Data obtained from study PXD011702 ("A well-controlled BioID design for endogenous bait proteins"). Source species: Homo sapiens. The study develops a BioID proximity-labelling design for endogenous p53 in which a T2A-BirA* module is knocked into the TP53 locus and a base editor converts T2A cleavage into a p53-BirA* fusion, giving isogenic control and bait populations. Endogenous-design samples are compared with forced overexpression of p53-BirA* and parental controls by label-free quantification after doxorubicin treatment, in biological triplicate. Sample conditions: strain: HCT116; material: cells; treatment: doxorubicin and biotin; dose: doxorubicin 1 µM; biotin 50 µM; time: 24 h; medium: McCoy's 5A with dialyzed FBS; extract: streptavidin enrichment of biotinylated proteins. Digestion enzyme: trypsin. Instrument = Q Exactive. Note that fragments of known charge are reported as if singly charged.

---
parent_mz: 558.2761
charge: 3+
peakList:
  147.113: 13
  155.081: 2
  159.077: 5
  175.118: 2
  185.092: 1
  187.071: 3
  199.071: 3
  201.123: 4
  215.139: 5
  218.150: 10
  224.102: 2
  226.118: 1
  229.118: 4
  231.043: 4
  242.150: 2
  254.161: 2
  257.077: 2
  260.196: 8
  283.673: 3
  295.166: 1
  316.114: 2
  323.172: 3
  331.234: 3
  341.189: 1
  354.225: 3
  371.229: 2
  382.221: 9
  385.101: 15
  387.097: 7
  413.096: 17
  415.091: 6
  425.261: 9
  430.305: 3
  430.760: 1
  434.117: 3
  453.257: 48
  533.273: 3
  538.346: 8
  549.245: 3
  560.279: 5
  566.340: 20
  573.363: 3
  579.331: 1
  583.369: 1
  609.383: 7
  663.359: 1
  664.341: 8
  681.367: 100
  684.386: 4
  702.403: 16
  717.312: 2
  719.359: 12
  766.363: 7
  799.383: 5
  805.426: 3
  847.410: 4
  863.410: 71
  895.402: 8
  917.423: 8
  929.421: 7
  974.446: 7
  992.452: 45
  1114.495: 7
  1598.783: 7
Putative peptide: RPGAALDPGC(+305.07)VLAK
Confidence in the match: high, 85%
Calculated monoisotopic mass: 1671.8073 Da | Precursor mass error: -0.5 ppm | Explained intensity: 52% | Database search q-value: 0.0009 | Neutral mass: 1671.806 Da
Ions assigned:
* 147.113 = y1
* 155.081 = internal PG
* 201.123 = y2-NH3
* 218.150 = y2
* 226.118 = internal PGA
* 229.118 = internal LD
* 254.161 = b2
* 283.673 = b6++
* 331.234 = y3
* 341.189 = b7++
* 354.225 = a4
* 382.221 = b4
* 425.261 = a5
* 430.305 = y4
* 453.257 = b5
* 538.346 = a6
* 566.340 = b6
* 663.359 = b7-H2O
* 664.341 = b7-NH3
* 681.367 = b7
* 895.402 = y6
* 992.452 = y7